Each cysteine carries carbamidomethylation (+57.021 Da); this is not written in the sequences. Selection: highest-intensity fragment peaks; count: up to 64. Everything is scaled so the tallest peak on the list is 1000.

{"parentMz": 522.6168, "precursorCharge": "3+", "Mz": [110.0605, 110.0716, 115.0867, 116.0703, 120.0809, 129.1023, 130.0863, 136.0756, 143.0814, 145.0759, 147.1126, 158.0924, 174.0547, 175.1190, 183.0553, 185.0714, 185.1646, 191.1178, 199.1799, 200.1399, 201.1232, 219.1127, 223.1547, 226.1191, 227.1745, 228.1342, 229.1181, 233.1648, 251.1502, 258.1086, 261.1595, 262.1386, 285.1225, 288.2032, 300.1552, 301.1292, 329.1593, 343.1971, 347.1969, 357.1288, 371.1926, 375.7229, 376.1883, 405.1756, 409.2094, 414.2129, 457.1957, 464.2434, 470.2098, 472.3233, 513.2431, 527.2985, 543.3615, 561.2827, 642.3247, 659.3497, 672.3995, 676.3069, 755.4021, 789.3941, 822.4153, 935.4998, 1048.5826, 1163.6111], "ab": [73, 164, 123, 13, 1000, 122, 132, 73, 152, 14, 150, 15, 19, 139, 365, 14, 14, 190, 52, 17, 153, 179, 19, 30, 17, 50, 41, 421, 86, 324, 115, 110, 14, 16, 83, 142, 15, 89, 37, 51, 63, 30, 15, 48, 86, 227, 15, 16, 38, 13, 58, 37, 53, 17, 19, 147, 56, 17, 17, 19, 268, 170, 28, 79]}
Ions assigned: y1 = 147.1126, y2 = 262.1386, y3 = 409.2094, y5 = 659.3497, y6 = 822.4153, y7 = 935.4998, y8 = 1048.5826, y9 = 1163.6111, b2 = 261.1595, y1-H2O = 129.1023, y1-NH3 = 130.0863, y5-NH3 = 642.3247, a2 = 233.1648, internal-AA-CO = 115.0867, internal-AA = 143.0814, internal-FA-CO = 191.1178, internal-II-CO = 199.1799, internal-DI-CO = 201.1232, internal-FA = 219.1127, internal-HL-CO = 223.1547, internal-II = 227.1745, internal-DI = 229.1181, internal-HL = 251.1502, internal-AAD = 258.1086, internal-ADI = 300.1552, internal-YH = 301.1292, internal-AADI = 371.1926, internal-LFD = 376.1883, internal-FAAD = 405.1756, internal-IYH = 414.2129, internal-HLFD = 513.2431, internal-IIYH = 527.2985, internal-YHLF = 561.2827, immonium H = 110.0716, immonium F = 120.0809, immonium Y = 136.0756
Proposed peptide: IFAADIIYHLFDK
Assignment confidence: 0.99
PTMs: none | Elemental formula: C77H112N16O19 | Calculated monoisotopic mass: 1564.8290 Da | Precursor error: -0.3 ppm | Bonds covered: 9 of 12 | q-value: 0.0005 | Neutral mass: 1564.829 Da

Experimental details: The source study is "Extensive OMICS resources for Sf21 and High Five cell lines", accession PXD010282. Organisms in this study: Spodoptera frugiperda and Trichoplusia ni. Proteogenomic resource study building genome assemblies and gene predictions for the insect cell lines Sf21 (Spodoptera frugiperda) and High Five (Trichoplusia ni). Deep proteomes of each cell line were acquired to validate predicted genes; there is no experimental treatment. Sample conditions: strain: Sf21; material: cells; extract: tryptic peptides, high pH reversed-phase prefractionated; method: MaxQuant Andromeda peak list, HCD FTMS. The proteins underwent trypsin digestion. Fragments with a clear isotope pattern were recalculated as singly charged ions.